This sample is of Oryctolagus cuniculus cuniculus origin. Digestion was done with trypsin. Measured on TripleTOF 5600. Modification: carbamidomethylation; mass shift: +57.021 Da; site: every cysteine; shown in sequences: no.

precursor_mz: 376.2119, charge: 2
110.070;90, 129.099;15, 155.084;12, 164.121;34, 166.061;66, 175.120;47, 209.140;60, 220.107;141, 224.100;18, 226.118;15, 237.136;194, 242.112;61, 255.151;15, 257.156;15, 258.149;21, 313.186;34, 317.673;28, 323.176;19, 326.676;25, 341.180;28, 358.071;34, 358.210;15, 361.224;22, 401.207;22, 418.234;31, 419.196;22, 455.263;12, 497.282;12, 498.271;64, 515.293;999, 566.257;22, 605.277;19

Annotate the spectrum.
175.120: y1 +R, 361.224: y3 +SV, 418.234: y4 +G, 515.293: y5 +P, 258.149: y5^2+, 326.676: y6^2+ +H, 237.136: b2 +VH, 257.156: y2-17, 401.207: y4-17, 497.282: y5-18, 498.271: y5-17, 317.673: y6-18^2+, 209.140: a2, 224.100: internal-PGS-18, 242.112: internal-PGS, 341.180: internal-PGSV, 110.070: immonium H

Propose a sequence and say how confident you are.
VHPGSVR (0.99)

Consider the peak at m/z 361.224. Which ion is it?
The ion y3 accounts for m/z 361.224: the last 3 residues (SVR), charge 1+.

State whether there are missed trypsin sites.
None.

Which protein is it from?
Galectin (CLC, G1U339), residues 116 to 122 (other genes whose proteins hold it: 1).